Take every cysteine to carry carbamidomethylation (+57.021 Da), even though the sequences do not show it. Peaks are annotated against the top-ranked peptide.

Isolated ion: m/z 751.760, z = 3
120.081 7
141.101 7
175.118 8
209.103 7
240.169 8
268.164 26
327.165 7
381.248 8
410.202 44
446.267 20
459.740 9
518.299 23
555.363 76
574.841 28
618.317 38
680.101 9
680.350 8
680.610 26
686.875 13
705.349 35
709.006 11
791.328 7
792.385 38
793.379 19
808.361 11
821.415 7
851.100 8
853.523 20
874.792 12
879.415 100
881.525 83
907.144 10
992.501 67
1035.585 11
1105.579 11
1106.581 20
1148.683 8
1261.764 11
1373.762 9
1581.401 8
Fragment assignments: y9 879.415 | b8 881.525 | b5 555.363 | y10 992.501 | y8 792.385 | y6 618.317 | y7 705.349 | b11^2 574.841 | PGL internal 268.164 | b10^2 518.299 | y4 446.267 | a8 853.523 | y14^2 686.875 | y11 1105.579 | b10 1035.585 | b12 1261.764 | b11 1148.683 | PGLL internal 381.248 | y1 175.118 | PTQ internal 327.165
Peptide: RISVVPTQPGLLLSSSGDGTLR [99%]
Calculated mass: 2252.2488 Da; Intensity explained: 72%; Cleavages seen: 11 of 21; Organism: Homo sapiens

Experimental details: The material is from Homo sapiens. Precursor fragmentation: HCD.